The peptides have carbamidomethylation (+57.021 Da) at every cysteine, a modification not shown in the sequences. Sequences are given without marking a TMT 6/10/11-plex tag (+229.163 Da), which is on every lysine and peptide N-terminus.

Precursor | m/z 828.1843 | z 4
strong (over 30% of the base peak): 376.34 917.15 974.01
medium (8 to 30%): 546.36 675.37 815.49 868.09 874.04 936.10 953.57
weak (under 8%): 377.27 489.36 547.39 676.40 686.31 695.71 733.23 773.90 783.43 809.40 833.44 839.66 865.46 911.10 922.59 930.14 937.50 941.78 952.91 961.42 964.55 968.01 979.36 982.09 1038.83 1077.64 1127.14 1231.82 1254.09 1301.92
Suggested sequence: SGAAVSMPGMM[+15.9949]DTVLNLGLNDTTIEGLK
Conf.: tentative, 45%
Next best: SGAAVSMPGM[+15.9949]MDTVLNLGLNDTTIEGLK [tentative, 40%]
Positional isomers that this scan does not fully resolve.
From protein: Pyruvate, phosphate dikinase (PPDK, A0SNX6) | Taxon: Paratrimastix pyriformis | Observed mass: 3308.708 Da
Fragment assignments under the best match: 376.34 y1, 489.36 y2, 546.36 y3, 675.37 y4, 865.46 y14^2, 833.44 b7, 815.49 b7-H2O, 377.27 y1 13C, 547.39 y3 13C, 676.40 y4 13C

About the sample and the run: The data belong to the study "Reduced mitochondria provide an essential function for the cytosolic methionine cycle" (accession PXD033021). The sample derives from Paratrimastix pyriformis. The sample: material: cells; tmt channels: differential centrifugation subcellular fractions (LOPIT). The proteins had been digested by trypsin. Acquisition details: instrument Orbitrap Fusion, fragmentation CID. Fragment tolerance: 0.5 m/z.